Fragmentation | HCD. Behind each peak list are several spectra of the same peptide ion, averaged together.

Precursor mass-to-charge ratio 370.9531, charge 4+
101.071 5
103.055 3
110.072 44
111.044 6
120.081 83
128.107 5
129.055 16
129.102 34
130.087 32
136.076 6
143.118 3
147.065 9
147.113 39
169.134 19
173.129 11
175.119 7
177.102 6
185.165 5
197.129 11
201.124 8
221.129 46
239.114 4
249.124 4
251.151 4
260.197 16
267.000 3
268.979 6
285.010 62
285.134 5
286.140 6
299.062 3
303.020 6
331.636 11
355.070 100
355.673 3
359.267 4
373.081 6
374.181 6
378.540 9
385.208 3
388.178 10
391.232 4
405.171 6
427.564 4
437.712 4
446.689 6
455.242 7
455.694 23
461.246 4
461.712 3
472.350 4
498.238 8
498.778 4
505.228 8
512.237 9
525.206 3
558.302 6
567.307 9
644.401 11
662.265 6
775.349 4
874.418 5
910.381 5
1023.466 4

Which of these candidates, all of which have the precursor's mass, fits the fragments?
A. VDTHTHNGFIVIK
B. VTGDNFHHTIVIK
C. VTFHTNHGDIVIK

Answer: C, VTFHTNHGDIVIK. In terms of matched b and y ions, the counts are 6 for A, 8 for B and 13 for C.

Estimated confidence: 99%
Explained peaks: 120.081 immonium F | 110.072 immonium H | 147.113 y1 | 129.102 y1-H2O | 130.087 y1-NH3 | 260.197 y2 | 173.129 a2 | 644.401 y6 | 567.307 y10^2 | 378.540 y10^3 | 201.124 b2 | 505.228 b9^2 | 558.302 y10-H2O^2 | 286.140 internal-GDI | 498.778 y9^2 | 359.267 y3 | 461.246 y12^3 | 472.350 y4 | 391.232 y7^2 | 427.564 y11^3 | 385.208 internal-GDIV